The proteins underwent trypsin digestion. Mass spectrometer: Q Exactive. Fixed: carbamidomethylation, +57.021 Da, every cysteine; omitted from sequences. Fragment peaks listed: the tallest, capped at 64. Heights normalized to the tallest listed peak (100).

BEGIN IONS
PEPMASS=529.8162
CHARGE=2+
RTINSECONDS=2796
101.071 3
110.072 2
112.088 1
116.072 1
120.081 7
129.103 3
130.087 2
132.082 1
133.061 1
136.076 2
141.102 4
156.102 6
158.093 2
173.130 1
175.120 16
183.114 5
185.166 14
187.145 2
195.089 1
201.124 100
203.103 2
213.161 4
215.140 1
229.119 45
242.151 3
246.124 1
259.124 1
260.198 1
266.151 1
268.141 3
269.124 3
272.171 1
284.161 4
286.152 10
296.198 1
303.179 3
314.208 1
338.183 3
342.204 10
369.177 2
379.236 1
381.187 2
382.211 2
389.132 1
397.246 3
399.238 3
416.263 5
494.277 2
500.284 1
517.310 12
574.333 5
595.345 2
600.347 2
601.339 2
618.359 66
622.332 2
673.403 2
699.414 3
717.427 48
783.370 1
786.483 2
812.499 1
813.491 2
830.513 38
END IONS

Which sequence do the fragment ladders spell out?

The precursor at m/z 529.8162, charge 2+, has a neutral mass of 1057.618 Da.

y series, read from the C-terminus, starting from water plus a proton (19.018):
y1 175.120: +156.102 = R
y2 303.179: +128.059 = Q
y3 416.263: +113.084 = L/I
y4 517.310: +101.047 = T
y5 618.359: +101.049 = T
y6 717.427: +99.068 = V
y7 830.513: +113.086 = L/I
Remainder from the last y ion to MH+: 228.11 = a mass that would fit D + L/I, or E + V, or M + P

b series, read from the N-terminus, beginning at a proton (1.007):
b2 229.119: +228.112 = a mass that would fit D + L/I, or E + V, or M + P
b3 342.204: +113.085 = L/I

Partial sequence: {228.112}LVTTLQR. I and L are not distinguished.

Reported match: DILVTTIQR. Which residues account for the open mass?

- DI: calculated 228.111, observed 228.112
Its calculated mass is 1057.613 Da, and the precursor gives 1057.618.

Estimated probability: 0.99
Labelled peaks:
201.124	a2
618.359	y5
717.427	y6
229.119	b2
830.513	y7
175.120	y1
185.166	int LV-CO
517.310	y4
286.152	y2-NH3
342.204	b3
416.263	y3
213.161	int LV
303.179	y2
242.151	int IQ
699.414	y6-H2O
399.238	y3-NH3
101.071	imm. Q
158.093	y1-NH3
187.145	int TI-CO
813.491	y7-NH3
203.103	int TT
600.347	y5-H2O
500.284	y4-NH3
812.499	y7-H2O
215.140	int TI
314.208	a3
112.088	imm. R-NH3